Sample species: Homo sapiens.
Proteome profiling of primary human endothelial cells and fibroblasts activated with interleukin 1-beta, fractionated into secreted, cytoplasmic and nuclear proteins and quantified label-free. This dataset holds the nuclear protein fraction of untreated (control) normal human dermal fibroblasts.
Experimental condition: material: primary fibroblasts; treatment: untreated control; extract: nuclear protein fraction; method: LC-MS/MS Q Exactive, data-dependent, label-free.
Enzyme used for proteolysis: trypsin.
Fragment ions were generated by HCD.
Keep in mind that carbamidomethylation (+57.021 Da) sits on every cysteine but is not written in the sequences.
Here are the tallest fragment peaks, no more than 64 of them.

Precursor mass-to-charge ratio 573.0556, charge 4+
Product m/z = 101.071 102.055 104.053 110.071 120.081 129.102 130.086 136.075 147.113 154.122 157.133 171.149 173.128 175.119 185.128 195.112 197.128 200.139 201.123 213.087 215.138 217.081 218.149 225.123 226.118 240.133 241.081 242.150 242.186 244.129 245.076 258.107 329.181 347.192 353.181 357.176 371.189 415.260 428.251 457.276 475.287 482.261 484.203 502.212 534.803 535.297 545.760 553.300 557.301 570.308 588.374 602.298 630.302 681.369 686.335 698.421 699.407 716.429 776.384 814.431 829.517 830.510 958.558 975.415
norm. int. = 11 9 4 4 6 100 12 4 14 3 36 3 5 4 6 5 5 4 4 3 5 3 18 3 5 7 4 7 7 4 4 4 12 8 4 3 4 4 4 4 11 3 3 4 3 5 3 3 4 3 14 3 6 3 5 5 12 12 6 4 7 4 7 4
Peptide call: ALKDEEKM(+15.99)ELQEIQLKEAK, almost certain, 99%
Formula: C98H169N25O35S
Precursor error: -0.0 ppm
From protein: Tropomyosin alpha-3 chain (TPM3, P06753)
Location: 135-153
Species: Homo sapiens
Measured neutral mass: 2288.193 Da
Peak assignments: imm. Q 101.071, imm. E 102.055, imm. M 104.053, y(1)-H2O 129.102, y(1)-NH3 130.086, y(1) 147.113, a(2) 157.133, b(2) 185.128, y(2)-H2O 200.139, y(2)-NH3 201.123, internal DE-CO 217.081, y(2) 218.149, internal LQ 242.150, internal LK 242.186, internal KD 244.129, internal DE 245.076, internal QE 258.107, y(3)-H2O 329.181, y(3) 347.192, y(7)^2+ 415.260, b(4) 428.251, y(4)-H2O 457.276, y(4) 475.287, internal KDEE 502.212, y(9)-H2O^2+ 534.803, y(13)^3+ 535.297, b(9)^2+ 545.760, y(5) 588.374, b(10)^2+ 602.298, b(6) 686.335, y(6)-H2O 698.421, y(6)-NH3 699.407, y(6) 716.429, b(7) 814.431, y(7) 829.517, y(8) 958.558